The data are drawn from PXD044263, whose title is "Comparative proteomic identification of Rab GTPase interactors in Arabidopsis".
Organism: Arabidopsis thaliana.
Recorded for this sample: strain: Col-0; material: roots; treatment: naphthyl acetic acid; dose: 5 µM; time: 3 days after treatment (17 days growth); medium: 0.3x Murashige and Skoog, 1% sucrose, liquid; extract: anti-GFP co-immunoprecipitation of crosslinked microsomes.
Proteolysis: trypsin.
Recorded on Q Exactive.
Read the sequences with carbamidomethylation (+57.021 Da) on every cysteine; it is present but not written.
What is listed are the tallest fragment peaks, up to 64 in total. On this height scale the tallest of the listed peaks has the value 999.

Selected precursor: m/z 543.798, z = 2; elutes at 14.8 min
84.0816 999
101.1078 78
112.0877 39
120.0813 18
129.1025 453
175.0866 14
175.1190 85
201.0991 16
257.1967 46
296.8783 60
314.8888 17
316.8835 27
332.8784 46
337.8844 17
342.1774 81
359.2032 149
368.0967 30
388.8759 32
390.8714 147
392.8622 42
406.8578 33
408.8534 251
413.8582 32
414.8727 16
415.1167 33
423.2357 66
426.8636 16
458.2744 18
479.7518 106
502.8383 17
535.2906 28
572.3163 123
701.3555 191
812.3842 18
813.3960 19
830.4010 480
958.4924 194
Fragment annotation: {"K-NH3 immonium": 84.0816, "a1": 101.1078, "R-NH3 immonium": 112.0877, "y1": 175.1190, "b2": 257.1967, "y3-NH3": 342.1774, "y3": 359.2032, "y4": 458.2744, "y8++": 479.7518, "p-NH3++": 535.2906, "y5": 572.3163, "y6": 701.3555, "y7-H2O": 812.3842, "y7": 830.4010, "y8": 958.4924}
First choice: KKEENVPSR
Match confidence: 0.99
Modifications: none | Calculated monoisotopic mass: 1085.5829 Da | Share of listed intensity explained: 65% | Cleavages seen: 7 of 8 | Residues the ladder does not order: P7-S8